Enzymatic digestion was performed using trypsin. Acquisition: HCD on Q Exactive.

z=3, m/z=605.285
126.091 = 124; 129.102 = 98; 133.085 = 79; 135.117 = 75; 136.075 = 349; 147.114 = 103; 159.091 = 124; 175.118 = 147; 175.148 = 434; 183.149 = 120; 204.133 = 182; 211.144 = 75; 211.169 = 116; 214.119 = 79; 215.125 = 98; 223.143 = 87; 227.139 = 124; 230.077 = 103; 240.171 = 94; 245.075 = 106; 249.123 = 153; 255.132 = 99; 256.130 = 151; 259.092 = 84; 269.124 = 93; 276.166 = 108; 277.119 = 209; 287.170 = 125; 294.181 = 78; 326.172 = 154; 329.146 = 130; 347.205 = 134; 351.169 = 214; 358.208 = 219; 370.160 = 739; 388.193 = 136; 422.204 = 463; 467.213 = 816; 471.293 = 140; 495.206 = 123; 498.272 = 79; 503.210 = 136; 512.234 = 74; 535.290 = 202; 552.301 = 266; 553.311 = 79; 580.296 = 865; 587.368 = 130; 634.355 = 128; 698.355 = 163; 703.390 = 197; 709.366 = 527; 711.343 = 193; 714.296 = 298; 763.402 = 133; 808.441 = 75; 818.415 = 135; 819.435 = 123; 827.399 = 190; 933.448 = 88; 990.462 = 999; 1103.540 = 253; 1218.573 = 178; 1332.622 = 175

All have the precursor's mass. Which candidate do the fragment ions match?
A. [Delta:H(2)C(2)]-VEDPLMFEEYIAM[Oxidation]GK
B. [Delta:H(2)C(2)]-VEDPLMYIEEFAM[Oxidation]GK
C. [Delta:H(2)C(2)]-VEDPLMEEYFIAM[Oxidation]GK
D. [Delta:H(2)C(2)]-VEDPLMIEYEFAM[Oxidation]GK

Select A ([Delta:H(2)C(2)]-VEDPLMFEEYIAM[Oxidation]GK). The b and y ions that match come to 13 for A, 10 for B, 11 for C and 10 for D.

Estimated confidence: 0.90
Fragment assignments:
ion	m/z
b1	126.091
y1-H2O	129.102
imm Y	136.075
y1	147.114
y2	204.133
a2	227.139
b2	255.132
y3-CH4SO	287.170
int(DPL)	326.172
y3	351.169
y4-CH4SO	358.208
b3	370.160
y4	422.204
b4	467.213
y5-CH4SO	471.293
y5	535.290
a5	552.301
b5	580.296
y6-CH4SO	634.355
y6	698.355
b6	711.343
y7-CH4SO	763.402
y7	827.399